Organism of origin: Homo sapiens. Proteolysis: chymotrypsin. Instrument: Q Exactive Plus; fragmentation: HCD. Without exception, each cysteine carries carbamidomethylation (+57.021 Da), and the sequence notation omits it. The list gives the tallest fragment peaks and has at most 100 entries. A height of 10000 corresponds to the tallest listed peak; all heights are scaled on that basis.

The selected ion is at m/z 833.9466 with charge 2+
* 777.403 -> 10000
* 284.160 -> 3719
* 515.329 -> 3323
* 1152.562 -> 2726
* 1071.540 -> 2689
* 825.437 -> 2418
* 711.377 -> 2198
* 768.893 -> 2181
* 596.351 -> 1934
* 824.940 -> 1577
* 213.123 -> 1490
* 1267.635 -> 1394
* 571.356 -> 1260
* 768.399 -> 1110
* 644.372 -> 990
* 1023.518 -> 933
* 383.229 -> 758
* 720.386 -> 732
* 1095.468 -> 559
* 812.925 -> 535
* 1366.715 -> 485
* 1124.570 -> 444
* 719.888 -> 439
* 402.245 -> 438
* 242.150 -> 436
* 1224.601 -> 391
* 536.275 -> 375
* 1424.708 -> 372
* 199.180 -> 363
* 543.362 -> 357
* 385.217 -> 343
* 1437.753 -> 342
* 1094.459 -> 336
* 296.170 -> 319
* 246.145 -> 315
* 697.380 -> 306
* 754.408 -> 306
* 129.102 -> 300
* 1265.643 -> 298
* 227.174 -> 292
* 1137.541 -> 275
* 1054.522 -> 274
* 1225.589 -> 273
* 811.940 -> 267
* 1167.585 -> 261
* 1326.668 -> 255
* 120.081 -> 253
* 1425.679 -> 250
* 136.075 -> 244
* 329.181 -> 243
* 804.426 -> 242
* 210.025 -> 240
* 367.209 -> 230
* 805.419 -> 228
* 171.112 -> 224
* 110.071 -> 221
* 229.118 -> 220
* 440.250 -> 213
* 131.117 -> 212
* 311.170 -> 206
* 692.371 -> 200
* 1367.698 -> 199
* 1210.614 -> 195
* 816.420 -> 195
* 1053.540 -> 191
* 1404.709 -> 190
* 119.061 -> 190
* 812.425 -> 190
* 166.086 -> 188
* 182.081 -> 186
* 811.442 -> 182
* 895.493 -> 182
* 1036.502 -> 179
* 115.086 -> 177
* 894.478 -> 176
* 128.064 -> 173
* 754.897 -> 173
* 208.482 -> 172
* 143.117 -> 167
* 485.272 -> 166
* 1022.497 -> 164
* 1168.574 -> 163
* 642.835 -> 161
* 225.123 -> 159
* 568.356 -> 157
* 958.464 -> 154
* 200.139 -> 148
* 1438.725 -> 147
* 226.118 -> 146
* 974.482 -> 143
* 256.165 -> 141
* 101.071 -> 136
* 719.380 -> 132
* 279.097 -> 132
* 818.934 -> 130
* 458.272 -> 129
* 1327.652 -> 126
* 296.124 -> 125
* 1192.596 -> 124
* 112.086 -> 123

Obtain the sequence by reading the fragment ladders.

The precursor ion (m/z 833.9466, charge 2+) has a neutral mass of 1665.879 Da.

The y ladder begins at 19.018 (water plus a proton) and is read from the C-terminus:
y2 246.145: +227.127 = tentatively A + R, or L/I + N, or Q + V, order unknown
y3 402.245: +156.100 = R
y4 515.329: +113.084 = L/I
y5 644.372: +129.043 = E
y 974.482: +330.110 = a gap, left open
y 1071.540: +97.058 = P
Final y -> MH+: 595.35 = a gap, left open

For the b series, read from the N-terminus and start from a proton (1.007):
b 213.123: +212.116 = a gap, left open
b 284.160: +71.037 = A
b 383.229: +99.069 = V
b 440.250: +57.021 = G
b 596.351: +156.101 = R
b 894.478: +298.127 = a gap, left open
b 1023.518: +129.040 = E
b 1152.562: +129.044 = E
b 1265.643: +113.081 = L/I
Subtract the last b ion from the whole peptide (MH+, less water): 383.23 = a gap, left open

b 894.478 plus y 974.482 differs from the neutral mass plus two protons by 201.07 = tentatively N + S, order unknown

Partial sequence: {212.116}AVGRP{201.07}EELR{227.127}. Each L may be isoleucine.

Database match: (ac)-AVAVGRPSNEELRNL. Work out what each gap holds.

The gap of 212.116 is (ac)-AV, calculated 212.116.
The gap of 201.07 is SN, calculated 201.075.
The gap of 227.127 is NL, calculated 227.127.
Total: 1665.880 Da calculated, 1665.879 Da from the precursor.

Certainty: very high
Assignments: 246.145 is y2, 402.245 is y3, 515.329 is y4, 644.372 is y5, 974.482 is y8, 1071.540 is y9, 536.275 is y9++, 642.835 is y11++, 692.371 is y12++, 213.123 is b2, 284.160 is b3, 383.229 is b4, 440.250 is b5, 596.351 is b6, 894.478 is b9, 1023.518 is b10, 1152.562 is b11, 1265.643 is b12, 711.377 is b13++, 768.399 is b14++, 229.118 is y2-NH3, 385.217 is y3-NH3, 1053.540 is y9-H2O, 1054.522 is y9-NH3, 1210.614 is y10-NH3, 1267.635 is y11-NH3, 1366.715 is y12-NH3, 1437.753 is y13-NH3, 719.380 is y13-NH3++, 1404.709 is b13-NH3, 256.165 is a3, 568.356 is a6, 1124.570 is a11, 824.940 is parent-H2O++, 825.437 is parent-NH3++, 143.117 is internal-VA-CO, 171.112 is internal-VA, 112.086 is R-NH3 immonium